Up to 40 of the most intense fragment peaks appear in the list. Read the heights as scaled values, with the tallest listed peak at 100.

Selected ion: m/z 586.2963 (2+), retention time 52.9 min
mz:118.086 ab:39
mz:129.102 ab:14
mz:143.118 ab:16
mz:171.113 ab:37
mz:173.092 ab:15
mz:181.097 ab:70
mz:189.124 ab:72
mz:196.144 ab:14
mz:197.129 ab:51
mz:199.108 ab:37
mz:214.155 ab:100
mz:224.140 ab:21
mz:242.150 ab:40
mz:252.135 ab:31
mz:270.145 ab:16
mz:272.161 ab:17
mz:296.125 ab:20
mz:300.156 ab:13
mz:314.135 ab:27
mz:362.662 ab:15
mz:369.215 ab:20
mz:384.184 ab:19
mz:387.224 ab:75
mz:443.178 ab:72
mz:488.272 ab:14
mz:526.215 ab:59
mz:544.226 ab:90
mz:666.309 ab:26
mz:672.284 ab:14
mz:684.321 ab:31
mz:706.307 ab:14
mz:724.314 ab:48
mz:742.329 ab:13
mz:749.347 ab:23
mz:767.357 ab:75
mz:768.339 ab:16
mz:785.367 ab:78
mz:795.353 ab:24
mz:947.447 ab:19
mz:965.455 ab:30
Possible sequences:
1. QLPSEETPTAV [near certain]
Mods: none | Formula: C50H82N12O20 | Precursor mass error: +1.0 ppm | Backbone bonds with an ion: 5 of 10 | Taxon: Pisum sativum | Measured neutral mass: 1170.578 Da | Order taken from the database: Q1-L2, P3-E6, P8-T9
Peak labels:
mz:118.086 ab:39 <y1+>
mz:129.102 ab:14 <?>
mz:143.118 ab:16 <?>
mz:171.113 ab:37 <y2-H2O+>
mz:173.092 ab:15 <internal TA>
mz:181.097 ab:70 <internal TP-H2O>
mz:189.124 ab:72 <y2+>
mz:196.144 ab:14 <?>
mz:197.129 ab:51 <?>
mz:199.108 ab:37 <internal TP>
mz:214.155 ab:100 <a2+>
mz:224.140 ab:21 <b2-H2O+>
mz:242.150 ab:40 <b2+>
mz:252.135 ab:31 <internal PTA-H2O>
mz:270.145 ab:16 <internal PTA>
mz:272.161 ab:17 <y3-H2O+>
mz:296.125 ab:20 <internal PSE-H2O>
mz:300.156 ab:13 <internal TPT>
mz:314.135 ab:27 <internal PSE>
mz:362.662 ab:15 <?>
mz:369.215 ab:20 <y4-H2O+>
mz:384.184 ab:19 <?>
mz:387.224 ab:75 <y4+>
mz:443.178 ab:72 <internal PSEE>
mz:488.272 ab:14 <y5+>
mz:526.215 ab:59 <?>
mz:544.226 ab:90 <internal PSEET>
mz:666.309 ab:26 <b6-H2O+>
mz:672.284 ab:14 <?>
mz:684.321 ab:31 <b6+>
mz:706.307 ab:14 <?>
mz:724.314 ab:48 <?>
mz:742.329 ab:13 <?>
mz:749.347 ab:23 <?>
mz:767.357 ab:75 <b7-H2O+>
mz:768.339 ab:16 <b7-NH3+>
mz:785.367 ab:78 <b7+>
mz:795.353 ab:24 <?>
mz:947.447 ab:19 <?>
mz:965.455 ab:30 <b9-H2O+>

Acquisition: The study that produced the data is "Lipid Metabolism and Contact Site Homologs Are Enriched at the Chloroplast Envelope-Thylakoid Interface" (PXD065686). Organism(s): Lathyrus oleraceus. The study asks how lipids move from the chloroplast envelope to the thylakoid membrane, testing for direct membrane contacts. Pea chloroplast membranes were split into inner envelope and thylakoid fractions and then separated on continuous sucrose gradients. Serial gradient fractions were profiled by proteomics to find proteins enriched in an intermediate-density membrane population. Conditions of this sample: material: chloroplast membrane fraction; extract: sucrose gradient membrane fraction, in-gel tryptic digest. Digestion was done with trypsin. Data acquired on Orbitrap Eclipse.